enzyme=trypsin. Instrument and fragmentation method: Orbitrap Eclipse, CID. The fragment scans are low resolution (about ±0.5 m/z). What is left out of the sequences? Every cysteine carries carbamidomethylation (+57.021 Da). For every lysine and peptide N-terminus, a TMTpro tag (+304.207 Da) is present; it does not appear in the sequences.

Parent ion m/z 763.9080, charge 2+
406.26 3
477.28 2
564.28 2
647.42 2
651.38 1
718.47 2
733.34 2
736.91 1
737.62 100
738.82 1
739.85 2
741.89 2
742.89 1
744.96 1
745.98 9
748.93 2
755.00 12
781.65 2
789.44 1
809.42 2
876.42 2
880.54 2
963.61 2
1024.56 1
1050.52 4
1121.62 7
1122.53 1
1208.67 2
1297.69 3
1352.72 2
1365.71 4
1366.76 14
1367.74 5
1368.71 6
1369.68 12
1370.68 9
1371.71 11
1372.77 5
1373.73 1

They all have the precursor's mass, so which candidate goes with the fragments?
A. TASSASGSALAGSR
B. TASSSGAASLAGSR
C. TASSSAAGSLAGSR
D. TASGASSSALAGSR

Pick C, TASSSAAGSLAGSR.

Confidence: 99%
Annotated peaks: y7 (647.42) | y11 (963.61) | y12 (1050.52) | y13 (1121.62) | b1 (406.26) | b7 (880.54) | b9 (1024.56) | b11 (1208.67) | b13 (1352.72) | a6 (781.65) | precursor-H2O^2 (755.00) | y13 M+1 (1122.53)